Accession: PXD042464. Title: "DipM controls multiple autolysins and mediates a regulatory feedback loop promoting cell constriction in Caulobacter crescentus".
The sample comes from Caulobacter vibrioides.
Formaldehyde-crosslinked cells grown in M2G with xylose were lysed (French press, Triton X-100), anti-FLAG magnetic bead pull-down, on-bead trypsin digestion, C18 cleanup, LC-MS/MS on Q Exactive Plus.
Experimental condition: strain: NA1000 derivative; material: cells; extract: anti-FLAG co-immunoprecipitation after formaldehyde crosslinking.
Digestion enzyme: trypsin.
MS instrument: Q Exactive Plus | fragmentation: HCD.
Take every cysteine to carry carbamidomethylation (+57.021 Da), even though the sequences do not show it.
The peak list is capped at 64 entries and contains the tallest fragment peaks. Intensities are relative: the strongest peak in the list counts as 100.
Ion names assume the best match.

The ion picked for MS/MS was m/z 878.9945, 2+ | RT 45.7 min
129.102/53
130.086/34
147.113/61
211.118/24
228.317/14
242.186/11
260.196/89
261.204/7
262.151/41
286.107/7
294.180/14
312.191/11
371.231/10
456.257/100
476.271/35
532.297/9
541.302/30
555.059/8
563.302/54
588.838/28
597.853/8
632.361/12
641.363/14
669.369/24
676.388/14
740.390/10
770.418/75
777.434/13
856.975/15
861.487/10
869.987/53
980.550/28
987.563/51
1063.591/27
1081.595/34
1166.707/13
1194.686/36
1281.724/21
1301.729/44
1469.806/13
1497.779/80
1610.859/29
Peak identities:
456.257 → b4
260.196 → y2
1497.779 → b15
770.418 → b8
147.113 → y1
563.302 → y5
129.102 → y1-H2O
869.987 → precursor-H2O++
987.563 → y9
1301.729 → y13
1194.686 → b12
476.271 → y4
130.086 → y1-NH3
1081.595 → b11
541.302 → b11++
1610.859 → b16
980.550 → b10
588.838 → b12-H2O++
1063.591 → b11-H2O
211.118 → b2-NH3
669.369 → b7
1281.724 → b13
676.388 → y6
294.180 → internal TPL-H2O
641.363 → b13++
777.434 → y7
632.361 → b13-H2O++
242.186 → y2-H2O
312.191 → internal TPL
371.231 → y3-H2O
740.390 → b15-H2O++
532.297 → b11-H2O++
597.853 → b12++
Possible sequences: {"ARLN[Deamidated]GGVTPLTLSSELK": 0.98}
PTMs: deamidation on N4
Monoisotopic mass: 1755.9731 Da
Error: +0.8 ppm
Bond coverage: 9 of 16
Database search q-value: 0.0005
Taxon: Caulobacter vibrioides
Measured neutral mass: 1755.974 Da
Order taken from the database: A1-N4, G5-V7, P9-L10, S14-E15